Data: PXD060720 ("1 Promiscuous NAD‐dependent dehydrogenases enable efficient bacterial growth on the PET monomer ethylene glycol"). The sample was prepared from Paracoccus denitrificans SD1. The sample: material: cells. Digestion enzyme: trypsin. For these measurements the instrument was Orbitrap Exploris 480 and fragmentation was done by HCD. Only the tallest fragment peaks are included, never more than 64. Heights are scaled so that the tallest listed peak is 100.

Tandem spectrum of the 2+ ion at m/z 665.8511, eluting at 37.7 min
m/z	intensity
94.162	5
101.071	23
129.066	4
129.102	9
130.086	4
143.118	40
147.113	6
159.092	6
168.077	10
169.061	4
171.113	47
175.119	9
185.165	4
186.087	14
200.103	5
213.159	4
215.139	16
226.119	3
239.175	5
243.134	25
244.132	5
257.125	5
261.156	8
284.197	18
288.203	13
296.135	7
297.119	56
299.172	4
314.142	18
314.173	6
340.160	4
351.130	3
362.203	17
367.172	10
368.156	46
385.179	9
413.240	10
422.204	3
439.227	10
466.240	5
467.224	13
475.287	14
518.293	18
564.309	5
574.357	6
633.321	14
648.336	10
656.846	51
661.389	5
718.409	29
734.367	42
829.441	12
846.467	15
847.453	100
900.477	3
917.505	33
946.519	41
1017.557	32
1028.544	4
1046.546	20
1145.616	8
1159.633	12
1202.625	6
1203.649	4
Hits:
1. QGQAVLTDTELR | 99%
Chemical formula: C55H95N17O21; Share of listed intensity explained: 62%; Bond coverage: 9 of 11; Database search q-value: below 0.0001; Neutral mass: 1329.688 Da; Order not shown by the fragments: Q1-G2, T9-E10
Ions assigned: 101.071: a1, 168.077: b2-H2O, 169.061: b2-NH3, 175.119: y1, 185.165: internal VL-CO, 186.087: b2, 200.103: internal QA, 213.159: internal VL, 215.139: internal LT, 243.134: internal EL, 257.125: internal GQA, 288.203: y2, 296.135: b3-H2O, 297.119: b3-NH3, 299.172: internal QAV, 314.142: b3, 367.172: b4-H2O, 368.156: b4-NH3, 385.179: b4, 466.240: b5-H2O, 467.224: b5-NH3, 518.293: y4, 564.309: y10-H2O(2+), 633.321: y5, 656.846: p-H2O(2+), 734.367: y6, 829.441: y7-H2O, 847.453: y7, 946.519: y8, 1017.557: y9, 1145.616: y10
Looks chimeric with: AVLEAQGSVLTNK (2+, m/z 665.37): 147.113: y1, 171.113: b2, 261.156: y2, 284.197: b3, 362.203: y3, 413.240: b4, 475.287: y4, 574.357: y5, 661.389: y6, 718.409: y7, 846.467: y8, 917.505: y9, 1046.546: y10, 1159.633: y11